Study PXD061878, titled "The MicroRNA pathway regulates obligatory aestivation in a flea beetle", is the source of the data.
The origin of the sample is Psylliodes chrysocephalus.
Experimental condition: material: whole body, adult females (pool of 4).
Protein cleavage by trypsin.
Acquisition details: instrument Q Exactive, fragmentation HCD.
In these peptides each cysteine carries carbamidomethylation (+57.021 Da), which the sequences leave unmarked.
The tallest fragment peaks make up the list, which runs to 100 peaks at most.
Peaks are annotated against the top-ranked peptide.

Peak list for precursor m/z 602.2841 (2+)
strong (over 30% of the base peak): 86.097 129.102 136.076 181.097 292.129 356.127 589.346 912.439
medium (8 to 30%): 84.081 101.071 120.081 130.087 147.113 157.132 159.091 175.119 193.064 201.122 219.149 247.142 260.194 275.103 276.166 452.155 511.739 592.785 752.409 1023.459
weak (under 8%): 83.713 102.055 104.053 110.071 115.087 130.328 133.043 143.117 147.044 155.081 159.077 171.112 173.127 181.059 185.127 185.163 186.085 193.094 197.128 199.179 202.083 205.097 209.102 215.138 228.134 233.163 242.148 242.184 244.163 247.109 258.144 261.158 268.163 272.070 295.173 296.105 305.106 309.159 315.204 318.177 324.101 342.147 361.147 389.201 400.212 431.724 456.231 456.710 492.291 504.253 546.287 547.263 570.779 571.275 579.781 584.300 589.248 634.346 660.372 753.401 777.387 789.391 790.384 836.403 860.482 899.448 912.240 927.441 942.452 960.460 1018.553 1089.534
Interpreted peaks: 101.071: imm. Q, 120.081: imm. F, 133.043: imm. C(cam), 136.076: imm. Y, 175.119: y1, 275.103: b2-NH3, 292.129: b2, 295.173: y5²⁺, 452.155: b3, 492.291: y4, 589.346: y5, 752.409: y6, 912.439: y7, 1023.459: y8-NH3
Best candidate: YQCYPAFVR (0.98)
Modified residues: only the fixed ones | Theoretical neutral mass: 1202.5543 Da | Mass error: -0.5 ppm | Intensity explained: 38% | Cleavages seen: 5 of 8 | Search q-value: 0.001 | Organism: Psylliodes chrysocephalus | Precursor neutral mass: 1202.554 Da | Order taken from the database: Y1-Q2, A6-V8